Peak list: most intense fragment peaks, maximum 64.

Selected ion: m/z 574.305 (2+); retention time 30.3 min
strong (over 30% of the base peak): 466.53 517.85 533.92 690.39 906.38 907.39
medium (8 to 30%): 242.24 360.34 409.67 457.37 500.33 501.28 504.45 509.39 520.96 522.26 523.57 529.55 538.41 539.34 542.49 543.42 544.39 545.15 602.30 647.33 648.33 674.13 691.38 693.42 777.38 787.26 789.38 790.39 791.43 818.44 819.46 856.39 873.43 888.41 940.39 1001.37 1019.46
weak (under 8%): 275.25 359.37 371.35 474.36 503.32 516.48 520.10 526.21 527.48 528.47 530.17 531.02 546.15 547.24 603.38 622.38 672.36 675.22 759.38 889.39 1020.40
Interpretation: IKEEFPEAGK [99%]
Mods: none
Theoretical neutral mass: 1146.5921 Da
Explained intensity: 38%
Cleavages seen: 7 of 9
Order not fixed by the main ion series: P6-E7, A8-G9
Marked peaks: 906.38 y8, 517.85 y9++, 907.39 y8 M+1, 648.33 y6, 501.28 y5, 777.38 y7, 888.41 y8-H2O, 856.39 b7-NH3, 242.24 b2, 873.43 b7, 500.33 b4, 647.33 b5, 1001.37 b9, 275.25 y3, 371.35 b3, 759.38 y7-H2O

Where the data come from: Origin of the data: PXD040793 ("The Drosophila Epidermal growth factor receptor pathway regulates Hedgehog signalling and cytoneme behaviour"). This one is from Drosophila melanogaster. Recorded for this sample: material: whole larvae; genotype: act-Gal4, Gal80ts > UAS-Ihog-RFP; treatment: RFP-Trap pull-down of Ihog-RFP; time: 18 h transgene expression; extract: RFP-Trap immunoprecipitate. Protease for the digest: trypsin. The fragmentation method was CID, and the measurements were made on LTQ Orbitrap Velos. Fragment tolerance: 0.5 m/z.